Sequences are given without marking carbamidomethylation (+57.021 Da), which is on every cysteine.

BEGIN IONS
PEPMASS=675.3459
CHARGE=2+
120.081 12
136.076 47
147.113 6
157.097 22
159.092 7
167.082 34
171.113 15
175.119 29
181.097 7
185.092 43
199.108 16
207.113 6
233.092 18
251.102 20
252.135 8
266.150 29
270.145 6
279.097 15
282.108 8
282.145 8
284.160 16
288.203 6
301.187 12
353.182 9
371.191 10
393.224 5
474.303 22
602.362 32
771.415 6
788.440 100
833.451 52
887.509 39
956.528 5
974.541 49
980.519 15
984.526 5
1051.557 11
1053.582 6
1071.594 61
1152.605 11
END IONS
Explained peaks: 136.076 Y immonium; 157.097 int(PS-CO); 159.092 W immonium; 167.082 int(PS-H2O); 175.119 y1; 185.092 int(PS); 251.102 a2; 266.150 int(PSV-H2O); 279.097 b2; 284.160 int(PSV); 288.203 y2; 474.303 y4; 602.362 y5; 771.415 y6-NH3; 788.440 y6; 887.509 y7; 956.528 y8-H2O; 974.541 y8; 1053.582 y9-H2O; 1071.594 y9
Peptide candidates:
1) YDPSVWQSVIR: confident, 99%
Mods: none
Error: -0.2 ppm
Matched intensity: 71%
Backbone bonds with an ion: 8 of 10
Stretches of unproven order: Y1-D2, S8-V9

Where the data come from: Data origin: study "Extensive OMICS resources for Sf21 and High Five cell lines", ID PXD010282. Species in the dataset: Spodoptera frugiperda and Trichoplusia ni. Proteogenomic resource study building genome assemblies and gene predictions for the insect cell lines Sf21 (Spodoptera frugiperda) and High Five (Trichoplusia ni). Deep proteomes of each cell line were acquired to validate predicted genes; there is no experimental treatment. Recorded for this sample: strain: Sf21; material: cells; extract: tryptic peptides, high pH reversed-phase prefractionated; method: MaxQuant Andromeda peak list, HCD FTMS. Cleavage enzyme: trypsin. Note that fragments of known charge are reported as if singly charged.